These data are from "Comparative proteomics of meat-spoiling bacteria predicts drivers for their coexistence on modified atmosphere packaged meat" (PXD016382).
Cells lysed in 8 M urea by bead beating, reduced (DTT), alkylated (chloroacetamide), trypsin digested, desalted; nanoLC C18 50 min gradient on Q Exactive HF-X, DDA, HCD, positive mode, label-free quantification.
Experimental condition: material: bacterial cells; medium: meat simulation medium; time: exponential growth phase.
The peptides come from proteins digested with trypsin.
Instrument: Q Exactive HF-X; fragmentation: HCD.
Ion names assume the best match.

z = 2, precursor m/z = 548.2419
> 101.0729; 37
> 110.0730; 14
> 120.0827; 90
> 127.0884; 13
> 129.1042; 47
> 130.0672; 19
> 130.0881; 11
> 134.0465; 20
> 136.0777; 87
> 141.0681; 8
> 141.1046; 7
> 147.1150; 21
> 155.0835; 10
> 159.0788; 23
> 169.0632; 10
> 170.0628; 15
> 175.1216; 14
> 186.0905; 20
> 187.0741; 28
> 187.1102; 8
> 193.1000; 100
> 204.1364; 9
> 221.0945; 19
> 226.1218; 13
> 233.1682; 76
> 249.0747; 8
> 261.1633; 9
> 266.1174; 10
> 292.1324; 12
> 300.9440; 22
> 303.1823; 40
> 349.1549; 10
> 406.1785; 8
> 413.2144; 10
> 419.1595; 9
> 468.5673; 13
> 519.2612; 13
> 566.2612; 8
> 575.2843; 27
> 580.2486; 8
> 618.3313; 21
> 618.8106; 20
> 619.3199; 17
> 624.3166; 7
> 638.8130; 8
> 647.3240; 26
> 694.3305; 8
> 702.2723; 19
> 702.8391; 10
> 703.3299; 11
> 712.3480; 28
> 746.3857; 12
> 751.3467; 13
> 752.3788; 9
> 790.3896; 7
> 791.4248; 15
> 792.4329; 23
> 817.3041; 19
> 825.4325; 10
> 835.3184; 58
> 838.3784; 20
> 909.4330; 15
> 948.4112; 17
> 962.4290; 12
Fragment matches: imm Q 101.0729, imm F 120.0827, a2 159.0788, b2-H2O 169.0632, y1 175.1216, b2 187.0741, y4 566.2612, y5 694.3305, y6 751.3467, y7 838.3784
Top candidate: DAASGQEFDR (leaning)
Neutral mass: 1094.469 Da